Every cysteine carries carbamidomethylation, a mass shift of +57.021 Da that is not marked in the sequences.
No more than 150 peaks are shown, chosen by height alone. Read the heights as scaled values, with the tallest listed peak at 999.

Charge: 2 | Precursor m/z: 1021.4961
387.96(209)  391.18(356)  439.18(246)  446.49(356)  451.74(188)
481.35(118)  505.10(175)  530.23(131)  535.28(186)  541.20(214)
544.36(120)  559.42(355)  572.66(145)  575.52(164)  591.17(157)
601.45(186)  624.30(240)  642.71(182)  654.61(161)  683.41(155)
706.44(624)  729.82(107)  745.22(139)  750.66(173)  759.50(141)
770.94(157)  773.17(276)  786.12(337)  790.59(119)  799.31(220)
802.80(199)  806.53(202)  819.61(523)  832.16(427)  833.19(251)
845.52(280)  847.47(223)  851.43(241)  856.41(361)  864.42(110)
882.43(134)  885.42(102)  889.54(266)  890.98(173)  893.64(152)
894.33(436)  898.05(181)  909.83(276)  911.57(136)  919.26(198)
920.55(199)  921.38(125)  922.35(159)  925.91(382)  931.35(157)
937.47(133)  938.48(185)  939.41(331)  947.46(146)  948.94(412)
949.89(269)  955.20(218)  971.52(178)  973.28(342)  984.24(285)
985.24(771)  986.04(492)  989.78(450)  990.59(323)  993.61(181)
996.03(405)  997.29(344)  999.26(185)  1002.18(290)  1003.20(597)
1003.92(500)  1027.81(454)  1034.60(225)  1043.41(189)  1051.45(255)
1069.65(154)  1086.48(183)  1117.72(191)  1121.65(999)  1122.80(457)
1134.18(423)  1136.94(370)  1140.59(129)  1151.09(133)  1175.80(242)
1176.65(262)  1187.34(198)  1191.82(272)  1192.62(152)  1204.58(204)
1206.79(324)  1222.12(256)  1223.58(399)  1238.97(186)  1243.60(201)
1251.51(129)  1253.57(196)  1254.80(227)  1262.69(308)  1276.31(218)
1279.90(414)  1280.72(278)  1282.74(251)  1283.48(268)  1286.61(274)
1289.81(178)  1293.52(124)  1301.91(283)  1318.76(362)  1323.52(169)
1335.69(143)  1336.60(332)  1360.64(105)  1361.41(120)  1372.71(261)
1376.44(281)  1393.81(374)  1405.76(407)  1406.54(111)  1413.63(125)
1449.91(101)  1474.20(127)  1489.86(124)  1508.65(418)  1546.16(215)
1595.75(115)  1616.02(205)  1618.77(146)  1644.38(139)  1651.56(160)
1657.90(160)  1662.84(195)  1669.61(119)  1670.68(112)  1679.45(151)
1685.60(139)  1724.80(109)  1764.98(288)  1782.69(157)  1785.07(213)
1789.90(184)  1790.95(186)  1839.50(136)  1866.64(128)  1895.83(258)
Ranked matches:
1. EEFENNSASSQIFWLLK, probability 99%
Modifications: none
Calculated mass: 2040.9793 Da
Precursor error: -0.8 ppm
Bond coverage: 8 of 16
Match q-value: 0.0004
Source protein: peptidylprolyl isomerase (KP509_32G007000, A0A8T2QSX5)
Neutral mass: 2040.978 Da
Labelled peaks: 559.42 is y4; 706.44 is y5; 819.61 is y6; 1034.60 is y8; 1121.65 is y9; 1279.90 is y11; 1393.81 is y12; 535.28 is b4; 1223.58 is b11; 1336.60 is b12; 1489.86 is y13-H2O; 1122.80 is y9 13C; 1280.72 is y11 13C

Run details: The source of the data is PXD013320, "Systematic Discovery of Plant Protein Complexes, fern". The material is from Ceratopteris richardii. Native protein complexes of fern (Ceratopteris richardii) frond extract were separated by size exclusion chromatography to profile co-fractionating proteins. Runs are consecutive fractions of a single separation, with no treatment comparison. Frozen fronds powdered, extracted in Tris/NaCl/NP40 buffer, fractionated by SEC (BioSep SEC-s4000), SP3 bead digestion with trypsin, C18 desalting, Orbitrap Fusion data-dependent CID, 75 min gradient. Protein cleavage by trypsin. The instrument in this experiment was Orbitrap Fusion. Fragments were measured at unit resolution, so match them within 0.5 m/z.